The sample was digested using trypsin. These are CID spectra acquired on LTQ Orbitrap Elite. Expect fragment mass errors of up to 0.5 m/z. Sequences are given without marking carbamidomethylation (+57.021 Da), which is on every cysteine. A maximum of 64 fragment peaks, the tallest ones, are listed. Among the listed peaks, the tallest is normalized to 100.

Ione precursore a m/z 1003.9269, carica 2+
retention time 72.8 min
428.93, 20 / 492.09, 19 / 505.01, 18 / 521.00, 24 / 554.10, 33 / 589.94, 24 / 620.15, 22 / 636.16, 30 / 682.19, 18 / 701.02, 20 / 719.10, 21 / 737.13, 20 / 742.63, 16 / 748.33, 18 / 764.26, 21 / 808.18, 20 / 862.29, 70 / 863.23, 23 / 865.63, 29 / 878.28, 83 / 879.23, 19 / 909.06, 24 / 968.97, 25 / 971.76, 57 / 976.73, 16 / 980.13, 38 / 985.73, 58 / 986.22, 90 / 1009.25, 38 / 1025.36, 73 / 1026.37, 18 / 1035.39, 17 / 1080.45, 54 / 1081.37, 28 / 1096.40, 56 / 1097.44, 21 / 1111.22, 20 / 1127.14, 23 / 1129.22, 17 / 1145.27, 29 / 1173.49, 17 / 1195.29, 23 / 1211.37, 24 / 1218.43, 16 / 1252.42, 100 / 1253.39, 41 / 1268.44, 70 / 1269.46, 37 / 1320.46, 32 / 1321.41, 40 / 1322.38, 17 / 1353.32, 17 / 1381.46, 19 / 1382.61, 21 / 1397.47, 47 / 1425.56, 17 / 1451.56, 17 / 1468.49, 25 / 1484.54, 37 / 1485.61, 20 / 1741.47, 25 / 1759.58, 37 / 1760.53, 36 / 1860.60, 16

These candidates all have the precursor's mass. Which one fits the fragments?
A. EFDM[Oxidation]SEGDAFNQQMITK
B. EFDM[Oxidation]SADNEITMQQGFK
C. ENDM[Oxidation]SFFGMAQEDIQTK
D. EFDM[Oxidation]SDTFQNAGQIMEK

Option A. The number of matched b and y ions is 16 for A, 8 for B, 2 for C and 5 for D.

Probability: 95%
Fragment annotation: [(492.09, "y_4"), (521.00, "b_4-H2O"), (620.15, "y_5"), (682.19, "y_12-H2O^2"), (737.13, "b_6-H2O"), (748.33, "y_6"), (808.18, "y_14^2"), (862.29, "y_7"), (863.23, "y_7+i"), (980.13, "b_9-H2O"), (1009.25, "y_8"), (1080.45, "y_9"), (1081.37, "y_9+i"), (1145.27, "b_10"), (1252.42, "y_11"), (1253.39, "y_11+i"), (1381.46, "y_12"), (1451.56, "y_13-NH3"), (1468.49, "y_13"), (1741.47, "b_15-H2O"), (1759.58, "b_15"), (1760.53, "b_15+i"), (1860.60, "b_16")]